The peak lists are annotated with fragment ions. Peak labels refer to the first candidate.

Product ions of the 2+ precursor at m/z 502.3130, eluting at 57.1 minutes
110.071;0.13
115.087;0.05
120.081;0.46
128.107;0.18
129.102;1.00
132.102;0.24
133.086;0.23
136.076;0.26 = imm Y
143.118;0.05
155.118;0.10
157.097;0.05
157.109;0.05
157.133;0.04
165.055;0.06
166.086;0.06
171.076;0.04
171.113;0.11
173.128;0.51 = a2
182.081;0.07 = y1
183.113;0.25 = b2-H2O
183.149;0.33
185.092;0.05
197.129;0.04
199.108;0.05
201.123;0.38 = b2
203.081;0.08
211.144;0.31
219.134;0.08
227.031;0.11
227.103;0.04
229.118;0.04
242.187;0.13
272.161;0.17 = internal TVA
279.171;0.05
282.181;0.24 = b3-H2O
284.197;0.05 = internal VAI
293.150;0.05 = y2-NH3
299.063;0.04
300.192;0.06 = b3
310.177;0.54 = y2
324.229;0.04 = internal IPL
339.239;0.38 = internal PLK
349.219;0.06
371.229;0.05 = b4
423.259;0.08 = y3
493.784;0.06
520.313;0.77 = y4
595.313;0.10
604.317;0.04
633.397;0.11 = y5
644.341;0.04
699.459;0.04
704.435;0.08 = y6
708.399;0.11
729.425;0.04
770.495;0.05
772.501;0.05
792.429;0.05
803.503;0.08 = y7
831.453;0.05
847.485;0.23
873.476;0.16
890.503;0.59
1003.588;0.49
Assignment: VTVAIPLKY, 99%
PTMs: none; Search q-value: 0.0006; From protein: Integrin alpha-4 (ITGA4, P13612); Protein positions: 764-772; Organism: Homo sapiens

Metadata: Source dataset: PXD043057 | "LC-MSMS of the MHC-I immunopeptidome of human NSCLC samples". Sample from Homo sapiens. Sample conditions: material: lung tumor tissue; clinical group: non-small cell lung carcinoma; extract: MHC class I immunoprecipitation (W6/32), eluted peptides. The peptides were not produced by a protease digestion step. Data acquired on orbitrap.